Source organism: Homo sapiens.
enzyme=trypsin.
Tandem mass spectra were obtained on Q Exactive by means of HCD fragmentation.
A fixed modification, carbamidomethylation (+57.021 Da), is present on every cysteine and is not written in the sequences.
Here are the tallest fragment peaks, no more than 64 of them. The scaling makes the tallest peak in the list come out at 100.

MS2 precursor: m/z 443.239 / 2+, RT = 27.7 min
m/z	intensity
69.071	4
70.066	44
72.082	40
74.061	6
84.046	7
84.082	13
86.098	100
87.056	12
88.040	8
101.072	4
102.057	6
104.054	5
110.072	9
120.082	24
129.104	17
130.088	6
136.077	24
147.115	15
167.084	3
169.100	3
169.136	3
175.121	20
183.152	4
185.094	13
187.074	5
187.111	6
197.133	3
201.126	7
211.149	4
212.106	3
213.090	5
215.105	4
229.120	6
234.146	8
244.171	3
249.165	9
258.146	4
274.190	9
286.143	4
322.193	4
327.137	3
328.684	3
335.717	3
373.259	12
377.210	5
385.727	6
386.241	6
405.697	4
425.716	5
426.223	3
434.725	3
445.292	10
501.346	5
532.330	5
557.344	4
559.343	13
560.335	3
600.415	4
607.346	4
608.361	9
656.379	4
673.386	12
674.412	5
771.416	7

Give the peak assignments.
70.066 [immonium P], 72.082 [immonium V], 175.121 [y1], 559.343 [y4], 185.094 [a2], 673.386 [y5], 87.056 [immonium N], 373.259 [y3], 274.190 [y2], 88.040 [a1], 385.727 [y6^2+], 213.090 [b2], 377.210 [y6-17^2+], 434.725 [precursor-17^2+], 327.137 [b3], 328.684 [y5-17^2+]

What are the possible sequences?
DPNWVVR
Chance of being right: 98%